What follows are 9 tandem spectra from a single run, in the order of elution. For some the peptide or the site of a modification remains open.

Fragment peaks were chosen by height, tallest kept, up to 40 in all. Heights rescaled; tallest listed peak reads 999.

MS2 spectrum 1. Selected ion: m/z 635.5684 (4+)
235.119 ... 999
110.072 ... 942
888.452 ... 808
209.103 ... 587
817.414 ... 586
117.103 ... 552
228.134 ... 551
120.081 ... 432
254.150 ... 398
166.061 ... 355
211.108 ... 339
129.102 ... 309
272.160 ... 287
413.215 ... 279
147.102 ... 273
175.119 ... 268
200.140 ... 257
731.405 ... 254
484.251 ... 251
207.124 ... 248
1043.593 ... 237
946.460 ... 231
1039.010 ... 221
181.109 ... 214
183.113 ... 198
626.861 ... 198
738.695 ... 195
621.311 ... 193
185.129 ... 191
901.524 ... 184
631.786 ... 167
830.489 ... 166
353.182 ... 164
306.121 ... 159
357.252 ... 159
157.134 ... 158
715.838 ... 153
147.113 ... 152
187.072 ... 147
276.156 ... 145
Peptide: VQPHATMGRPDGANGPAFLHAHEK at M+1 (confidence 0.90)
Monoisotopic mass: 2537.2346 Da
Order not fixed by the main ion series: V1-Q2, A5-L19
Matched peaks: 110.072 [H immonium], 120.081 [F immonium], 129.102 [y1-H2O+], 147.113 [y1+], 200.140 [a2+], 211.108 [b2-NH3+], 228.134 [b2+], 276.156 [y2+], 413.215 [y3+], 484.251 [y4+], 621.311 [y5+], 738.695 [y21+++], 1039.010 [y20++]

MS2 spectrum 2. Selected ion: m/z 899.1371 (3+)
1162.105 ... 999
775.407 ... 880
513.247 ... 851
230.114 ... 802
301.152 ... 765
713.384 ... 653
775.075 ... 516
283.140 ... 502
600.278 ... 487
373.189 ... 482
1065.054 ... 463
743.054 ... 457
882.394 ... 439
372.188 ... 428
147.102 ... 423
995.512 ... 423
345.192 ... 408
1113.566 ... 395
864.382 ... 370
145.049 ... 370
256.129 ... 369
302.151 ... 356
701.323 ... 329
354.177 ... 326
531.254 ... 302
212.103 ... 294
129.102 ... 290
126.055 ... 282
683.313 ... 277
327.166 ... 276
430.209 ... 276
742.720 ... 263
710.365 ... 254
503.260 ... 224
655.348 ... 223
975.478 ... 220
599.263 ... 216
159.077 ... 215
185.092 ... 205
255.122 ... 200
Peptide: SAAAAPPPPSNVAQSPQKPGQPPSTPSK at M+1 (confidence 0.90)
Monoisotopic mass: 2693.3773 Da
Order not fixed by the main ion series: S1-A2, P8-K18, P19-Q21, P22-K28
Matched peaks: 129.102 [y1-H2O+], 159.077 [b2+], 212.103 [b3-H2O+], 230.114 [b3+], 283.140 [b4-H2O+], 301.152 [b4+], 354.177 [b5-H2O+], 372.188 [b5+], 713.384 [y7+], 995.512 [y10+], 1065.054 [y21++], 1162.105 [y23++]

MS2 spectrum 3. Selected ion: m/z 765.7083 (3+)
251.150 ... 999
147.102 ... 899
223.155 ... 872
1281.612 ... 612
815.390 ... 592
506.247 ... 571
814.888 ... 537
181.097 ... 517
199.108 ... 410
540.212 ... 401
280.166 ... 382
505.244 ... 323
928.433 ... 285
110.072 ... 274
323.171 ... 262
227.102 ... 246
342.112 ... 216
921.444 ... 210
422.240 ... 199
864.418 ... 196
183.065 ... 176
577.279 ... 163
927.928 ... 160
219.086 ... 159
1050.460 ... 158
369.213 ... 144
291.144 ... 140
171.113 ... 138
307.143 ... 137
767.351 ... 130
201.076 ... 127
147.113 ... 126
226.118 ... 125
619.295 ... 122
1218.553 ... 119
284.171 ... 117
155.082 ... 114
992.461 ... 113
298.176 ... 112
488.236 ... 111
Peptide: AAPTVPEPGAAGGPEAGPGPEAEHK at M+1 (confidence 0.90)
Monoisotopic mass: 2293.0975 Da
Order not fixed by the main ion series: A1-V5, P6-E7, P8-G13, P14-E15, P18-E23
Matched peaks: 110.072 [H immonium], 147.113 [y1+], 226.118 [internal PGA], 280.166 [internal PTV-H2O], 284.171 [y2+], 298.176 [internal PTV], 323.171 [b4-H2O+], 369.213 [internal APTV], 422.240 [b5-H2O+], 488.236 [y10-NH3++], 814.888 [y18++], 815.390 [y18++ 13C], 864.418 [y8+], 921.444 [y9+], 927.928 [y20++], 928.433 [y20++ 13C], 992.461 [y10+], 1218.553 [y12+]

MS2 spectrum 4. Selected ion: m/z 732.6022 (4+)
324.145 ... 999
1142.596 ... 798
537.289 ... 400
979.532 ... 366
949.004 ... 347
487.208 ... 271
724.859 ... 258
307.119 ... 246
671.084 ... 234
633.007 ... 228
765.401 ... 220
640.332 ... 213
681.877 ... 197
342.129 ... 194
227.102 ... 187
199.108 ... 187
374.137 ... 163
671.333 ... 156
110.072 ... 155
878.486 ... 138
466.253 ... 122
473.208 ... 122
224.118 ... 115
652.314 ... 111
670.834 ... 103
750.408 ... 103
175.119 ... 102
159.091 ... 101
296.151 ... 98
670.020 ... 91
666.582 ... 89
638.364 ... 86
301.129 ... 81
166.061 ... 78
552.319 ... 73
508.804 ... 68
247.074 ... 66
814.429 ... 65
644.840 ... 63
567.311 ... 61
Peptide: MDPEDGGEAQPTAQHSTASPPTVPRPPR at M+1 (confidence 0.90)
Monoisotopic mass: 2925.3675 Da
Order not fixed by the main ion series: M1-D2, P3-Q10, P11-A13, T17-A18, P20-P27
Matched peaks: 110.072 [H immonium], 175.119 [y1+], 247.074 [b2+], 508.804 [y9++], 552.319 [y10++], 633.007 [y18+++], 638.364 [y12++], 670.834 [y26++++], 671.084 [y26++++ 13C], 671.333 [y26++++ 13C2], 681.877 [y13++], 750.408 [y14++], 814.429 [y15++], 949.004 [y18++]

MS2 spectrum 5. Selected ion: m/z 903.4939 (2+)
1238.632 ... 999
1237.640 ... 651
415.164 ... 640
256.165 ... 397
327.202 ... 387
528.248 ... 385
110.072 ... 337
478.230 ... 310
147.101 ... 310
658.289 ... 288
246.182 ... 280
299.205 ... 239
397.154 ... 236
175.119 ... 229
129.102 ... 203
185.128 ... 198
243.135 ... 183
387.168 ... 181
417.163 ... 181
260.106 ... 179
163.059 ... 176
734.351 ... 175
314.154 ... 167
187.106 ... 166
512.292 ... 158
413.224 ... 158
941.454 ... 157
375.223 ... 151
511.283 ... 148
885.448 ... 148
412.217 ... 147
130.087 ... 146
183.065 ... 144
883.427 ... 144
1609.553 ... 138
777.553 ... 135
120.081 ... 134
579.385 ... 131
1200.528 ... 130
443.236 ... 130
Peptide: LAAALQPLSGPAGGASGPNR at M+1 (confidence 0.85)
Monoisotopic mass: 1803.9591 Da
Order not fixed by the main ion series: L1-A2, L5-Q6, P7-G10, P11-S16, G17-N19
Matched peaks: 175.119 [y1+], 185.128 [b2+], 256.165 [b3+], 299.205 [a4+], 327.202 [b4+], 443.236 [y4+], 883.427 [y10+], 1237.640 [y14+]

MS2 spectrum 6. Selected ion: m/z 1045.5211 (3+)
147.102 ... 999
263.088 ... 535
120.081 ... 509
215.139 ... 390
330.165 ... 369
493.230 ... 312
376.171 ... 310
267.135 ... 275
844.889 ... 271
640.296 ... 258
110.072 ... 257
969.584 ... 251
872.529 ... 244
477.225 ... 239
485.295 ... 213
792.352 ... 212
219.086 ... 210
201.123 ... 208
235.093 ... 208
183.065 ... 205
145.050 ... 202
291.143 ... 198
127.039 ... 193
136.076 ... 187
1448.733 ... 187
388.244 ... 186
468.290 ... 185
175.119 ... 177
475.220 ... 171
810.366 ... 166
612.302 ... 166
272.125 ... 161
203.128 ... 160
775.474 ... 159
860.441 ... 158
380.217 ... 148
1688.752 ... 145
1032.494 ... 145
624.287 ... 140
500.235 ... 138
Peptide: TTHERPVGGGTYNSGNFWDSPPPPLPPVR at M+2 (confidence 0.60)
Matched peaks: 110.072 [H immonium], 120.081 [F immonium], 136.076 [Y immonium], 175.119 [y1+], 388.244 [y7++], 468.290 [y4+], 485.295 [y9++], 775.474 [y7+], 860.441 [b8-H2O+], 872.529 [y8+], 969.584 [y9+]

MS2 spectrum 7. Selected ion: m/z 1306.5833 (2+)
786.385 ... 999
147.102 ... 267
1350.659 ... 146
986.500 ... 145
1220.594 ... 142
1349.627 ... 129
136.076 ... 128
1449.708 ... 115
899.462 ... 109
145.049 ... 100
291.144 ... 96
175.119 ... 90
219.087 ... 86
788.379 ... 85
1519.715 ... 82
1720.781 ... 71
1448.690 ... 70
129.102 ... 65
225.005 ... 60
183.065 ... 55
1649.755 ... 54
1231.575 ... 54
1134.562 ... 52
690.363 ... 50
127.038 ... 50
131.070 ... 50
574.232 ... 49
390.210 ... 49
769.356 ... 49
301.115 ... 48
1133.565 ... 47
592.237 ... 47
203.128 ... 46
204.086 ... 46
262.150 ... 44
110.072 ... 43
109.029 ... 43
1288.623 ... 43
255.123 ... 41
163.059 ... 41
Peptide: GGAYGDAGGDAAEAVESFSLPGGANGASR at M+1 (confidence 0.90)
Monoisotopic mass: 2610.1583 Da
Order not fixed by the main ion series: G1-A7, G8-A14, P21-N25, G26-A27
Matched peaks: 136.076 [Y immonium], 175.119 [y1+], 262.150 [y2+], 301.115 [internal GDAG], 390.210 [y4+], 574.232 [b7-H2O+], 592.237 [b7+], 769.356 [y9-NH3+], 786.385 [y9+], 899.462 [y10+], 986.500 [y11+], 1133.565 [y12+], 1134.562 [y12+ 13C], 1220.594 [y13+], 1349.627 [y14+], 1448.690 [y15+]

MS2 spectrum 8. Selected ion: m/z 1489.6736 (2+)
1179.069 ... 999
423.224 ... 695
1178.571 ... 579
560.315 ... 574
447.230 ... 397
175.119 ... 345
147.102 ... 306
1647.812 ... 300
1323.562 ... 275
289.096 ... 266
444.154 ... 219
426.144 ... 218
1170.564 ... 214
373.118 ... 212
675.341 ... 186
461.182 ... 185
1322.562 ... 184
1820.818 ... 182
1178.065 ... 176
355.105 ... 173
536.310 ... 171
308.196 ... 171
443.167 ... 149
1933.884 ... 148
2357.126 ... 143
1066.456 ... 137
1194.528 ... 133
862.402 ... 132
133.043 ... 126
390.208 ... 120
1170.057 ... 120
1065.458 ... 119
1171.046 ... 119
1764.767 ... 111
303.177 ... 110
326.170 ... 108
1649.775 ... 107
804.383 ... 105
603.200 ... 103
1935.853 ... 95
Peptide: QC(+57.02)TAC(+57.02)PPLDLGGGN(+0.98)LVEQC(+57.02)TEDLGSQR at M+2 (confidence 0.80)
Matched peaks: 133.043 [C(cam) immonium], 175.119 [y1+], 289.096 [b2+], 303.177 [y2+], 308.196 [internal PPL], 326.170 [internal PLD], 373.118 [b3-NH3+], 390.208 [y3+], 423.224 [internal PPLD], 443.167 [b4-H2O+], 444.154 [b4-NH3+], 447.230 [y4+], 461.182 [b4+], 536.310 [internal PPLDL], 560.315 [y5+], 603.200 [b5-H2O+], 675.341 [y6+], 804.383 [y7+], 1065.458 [y9+], 1066.456 [y9+ 13C], 1322.562 [y11+], 1323.562 [y11+ 13C], 1820.818 [y17+], 1933.884 [y18+]

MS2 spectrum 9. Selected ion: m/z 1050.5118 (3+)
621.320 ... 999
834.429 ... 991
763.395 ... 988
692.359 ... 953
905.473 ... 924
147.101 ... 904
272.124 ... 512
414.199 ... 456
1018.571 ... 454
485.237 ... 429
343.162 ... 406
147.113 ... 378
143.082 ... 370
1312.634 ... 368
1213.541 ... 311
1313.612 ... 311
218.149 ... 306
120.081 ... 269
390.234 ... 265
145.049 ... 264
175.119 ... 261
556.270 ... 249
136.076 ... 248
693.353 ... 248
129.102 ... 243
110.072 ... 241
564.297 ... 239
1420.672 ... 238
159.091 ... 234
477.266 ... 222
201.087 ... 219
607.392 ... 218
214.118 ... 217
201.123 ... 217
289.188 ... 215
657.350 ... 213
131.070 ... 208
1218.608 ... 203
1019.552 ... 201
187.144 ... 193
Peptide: AAEAAAASGTHFGAVGMDISDEALAAAAGSSTAAK at M+1 (confidence 0.90)
Monoisotopic mass: 3147.4779 Da
Order not fixed by the main ion series: S8-A14, G16-I19, S20-A23
Matched peaks: 110.072 [H immonium], 120.081 [F immonium], 129.102 [y1-H2O+], 143.082 [b2+], 147.113 [y1+], 201.087 [internal AE], 201.123 [y2-NH3+], 214.118 [internal AAA], 218.149 [y2+], 272.124 [b3+], 289.188 [y3+], 343.162 [b4+], 390.234 [y4+], 414.199 [b5+], 477.266 [y5+], 485.237 [b6+], 556.270 [b7+], 564.297 [y6+], 621.320 [y7+], 692.359 [y8+], 763.395 [y9+], 834.429 [y10+], 905.473 [y11+], 1018.571 [y12+], 1213.541 [b14+], 1312.634 [b15+], 1420.672 [y16+]

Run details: Organism of origin: Chlamydomonas reinhardtii. Conditions of this sample: strain: 21gr (CC-1690, mt+); genotype: wild type; material: cilia. The protease here was trypsin. Run on Q Exactive HF, fragmented with HCD.